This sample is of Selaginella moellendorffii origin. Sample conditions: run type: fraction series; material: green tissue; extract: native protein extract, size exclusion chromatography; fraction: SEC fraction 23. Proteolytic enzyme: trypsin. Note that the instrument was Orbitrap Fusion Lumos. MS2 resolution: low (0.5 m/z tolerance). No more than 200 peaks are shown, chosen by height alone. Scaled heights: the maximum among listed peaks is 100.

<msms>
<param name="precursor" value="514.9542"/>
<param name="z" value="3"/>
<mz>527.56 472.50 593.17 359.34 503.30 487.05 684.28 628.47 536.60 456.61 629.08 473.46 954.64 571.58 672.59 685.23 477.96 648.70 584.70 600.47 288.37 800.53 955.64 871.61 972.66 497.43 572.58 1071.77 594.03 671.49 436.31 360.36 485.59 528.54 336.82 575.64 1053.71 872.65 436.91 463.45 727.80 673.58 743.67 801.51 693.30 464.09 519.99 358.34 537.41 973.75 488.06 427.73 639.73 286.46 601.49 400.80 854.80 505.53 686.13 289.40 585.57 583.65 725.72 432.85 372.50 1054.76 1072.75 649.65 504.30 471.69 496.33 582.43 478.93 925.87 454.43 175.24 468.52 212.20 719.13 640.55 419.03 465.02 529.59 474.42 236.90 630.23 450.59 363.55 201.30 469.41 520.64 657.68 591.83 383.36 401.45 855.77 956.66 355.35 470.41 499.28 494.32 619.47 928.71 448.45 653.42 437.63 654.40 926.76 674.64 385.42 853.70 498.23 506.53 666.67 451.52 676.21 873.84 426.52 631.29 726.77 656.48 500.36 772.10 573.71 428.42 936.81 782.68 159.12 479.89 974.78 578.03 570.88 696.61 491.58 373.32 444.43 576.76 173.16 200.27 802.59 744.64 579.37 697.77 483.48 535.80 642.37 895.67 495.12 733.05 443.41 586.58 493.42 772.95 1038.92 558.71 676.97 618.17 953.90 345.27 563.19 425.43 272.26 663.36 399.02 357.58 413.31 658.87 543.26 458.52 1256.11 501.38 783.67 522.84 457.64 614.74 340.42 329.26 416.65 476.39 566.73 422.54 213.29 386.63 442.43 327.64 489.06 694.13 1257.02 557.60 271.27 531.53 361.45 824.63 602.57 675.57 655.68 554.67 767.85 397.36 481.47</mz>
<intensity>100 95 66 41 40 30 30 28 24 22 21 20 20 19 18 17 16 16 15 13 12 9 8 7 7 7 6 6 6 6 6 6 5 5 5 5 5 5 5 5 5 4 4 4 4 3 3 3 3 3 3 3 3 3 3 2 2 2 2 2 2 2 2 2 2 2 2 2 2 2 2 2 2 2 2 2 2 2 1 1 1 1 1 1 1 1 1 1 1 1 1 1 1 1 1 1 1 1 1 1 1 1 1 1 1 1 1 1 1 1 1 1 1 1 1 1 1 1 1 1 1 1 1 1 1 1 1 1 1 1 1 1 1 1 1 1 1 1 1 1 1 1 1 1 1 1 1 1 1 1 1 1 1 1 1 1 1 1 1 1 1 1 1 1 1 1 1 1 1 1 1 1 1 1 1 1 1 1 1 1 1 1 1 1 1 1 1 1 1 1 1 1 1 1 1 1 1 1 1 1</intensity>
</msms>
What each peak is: y_5^2 at 286.46; y_2 at 288.37; b_4 at 358.34; y_3 at 359.34; y_3+i at 360.36; b_8^2 at 400.80; y_9-H2O^2 at 463.45; y_4 at 472.50; y_4+i at 473.46; b_10-H2O^2 at 477.96; b_10^2 at 487.05; y_10-H2O^2 at 519.99; b_11-H2O^2 at 527.56; b_11^2 at 536.60; y_5 at 571.58; y_5+i at 572.58; y_11-H2O^2 or b_12-NH3^2 at 584.70; b_12^2 at 593.17; b_6 at 600.47; b_6+i at 601.49; b_13^2 at 628.47; y_12-H2O^2 at 648.70; b_7 at 671.49; y_6 at 672.59; y_6+i at 673.58; y_7 at 743.67; y_7+i at 744.64; b_8 at 800.53; b_8+i at 801.51; b_9 at 871.61; b_10-H2O at 954.64; b_10-H2O+i at 955.64; b_10 at 972.66; b_10+i at 973.75; b_11-H2O at 1053.71; b_11-H2O+i at 1054.76; b_11 at 1071.77; b_11+i at 1072.75
Leading candidate: ASAQEIAEATVLALR
Confidence: very strong
Mods: none | Calculated mass: 1541.8413 Da | Error: -0.4 ppm | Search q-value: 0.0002 | Species: Selaginella moellendorffii | Precursor neutral mass: 1541.841 Da | Order taken from the database: A1-Q4, E5-I6, L14-R15